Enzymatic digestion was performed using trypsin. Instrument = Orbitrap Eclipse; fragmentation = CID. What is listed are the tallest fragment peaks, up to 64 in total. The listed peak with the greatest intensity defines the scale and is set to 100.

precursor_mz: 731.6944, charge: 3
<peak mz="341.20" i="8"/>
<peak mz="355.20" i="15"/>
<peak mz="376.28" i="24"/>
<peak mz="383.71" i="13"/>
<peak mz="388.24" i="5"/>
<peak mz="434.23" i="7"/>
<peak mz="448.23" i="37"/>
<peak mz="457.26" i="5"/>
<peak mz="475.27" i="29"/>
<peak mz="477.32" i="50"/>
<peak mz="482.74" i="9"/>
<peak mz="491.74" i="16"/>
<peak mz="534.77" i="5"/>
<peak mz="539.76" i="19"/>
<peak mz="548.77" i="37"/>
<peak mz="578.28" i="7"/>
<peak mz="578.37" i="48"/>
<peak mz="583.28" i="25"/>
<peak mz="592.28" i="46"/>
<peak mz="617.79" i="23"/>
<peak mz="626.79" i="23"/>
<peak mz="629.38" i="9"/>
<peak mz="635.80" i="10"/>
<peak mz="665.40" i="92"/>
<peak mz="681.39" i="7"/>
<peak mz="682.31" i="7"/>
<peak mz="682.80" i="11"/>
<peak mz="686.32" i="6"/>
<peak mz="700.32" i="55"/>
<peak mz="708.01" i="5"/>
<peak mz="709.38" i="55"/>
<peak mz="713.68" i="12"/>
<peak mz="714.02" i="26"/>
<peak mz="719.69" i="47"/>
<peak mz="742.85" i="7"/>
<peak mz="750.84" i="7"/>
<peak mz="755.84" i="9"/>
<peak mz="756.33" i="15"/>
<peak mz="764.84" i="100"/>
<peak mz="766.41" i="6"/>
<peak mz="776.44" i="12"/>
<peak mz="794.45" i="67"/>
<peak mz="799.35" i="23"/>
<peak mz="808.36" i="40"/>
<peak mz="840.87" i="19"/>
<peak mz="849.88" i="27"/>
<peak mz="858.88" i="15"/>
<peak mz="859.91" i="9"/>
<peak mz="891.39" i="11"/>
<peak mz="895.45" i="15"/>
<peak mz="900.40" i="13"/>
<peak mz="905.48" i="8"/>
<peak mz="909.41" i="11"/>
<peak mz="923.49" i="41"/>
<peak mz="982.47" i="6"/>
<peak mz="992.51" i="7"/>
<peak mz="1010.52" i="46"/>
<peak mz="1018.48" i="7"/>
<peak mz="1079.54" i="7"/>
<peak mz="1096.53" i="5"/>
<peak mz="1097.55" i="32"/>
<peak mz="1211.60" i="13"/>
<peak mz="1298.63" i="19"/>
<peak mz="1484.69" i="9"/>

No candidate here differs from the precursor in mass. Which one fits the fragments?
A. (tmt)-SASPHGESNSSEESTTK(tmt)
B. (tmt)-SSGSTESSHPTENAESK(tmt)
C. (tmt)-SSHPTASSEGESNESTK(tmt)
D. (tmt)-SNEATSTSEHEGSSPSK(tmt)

A, sequence (tmt)-SASPHGESNSSEESTTK(tmt).

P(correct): 99%
Peak labels: 376.28: y1, 477.32: y2, 578.37: y3, 665.40: y4, 794.45: y5, 923.49: y6, 1010.52: y7, 1097.55: y8, 1211.60: y9, 1298.63: y10, 1484.69: y12, 742.85: y12++, 859.91: y14++, 388.24: b2, 475.27: b3, 709.38: b5, 355.20: b5++, 766.41: b6, 383.71: b6++, 895.45: b7, 448.23: b7++, 982.47: b8, 491.74: b8++, 1096.53: b9, 548.77: b9++, 592.28: b10++, 635.80: b11++, 700.32: b12++, 764.84: b13++, 808.36: b14++, 858.88: b15++, 909.41: b16++, 776.44: y5-H2O, 905.48: y6-H2O, 992.51: y7-H2O, 1079.54: y8-H2O, 457.26: b3-H2O, 482.74: b8-H2O++, 539.76: b9-H2O++, 583.28: b10-H2O++, 626.79: b11-H2O++, 755.84: b13-H2O++, 756.33: b13-NH3++, 799.35: b14-H2O++, 849.88: b15-H2O++, 900.40: b16-H2O++, 681.39: a5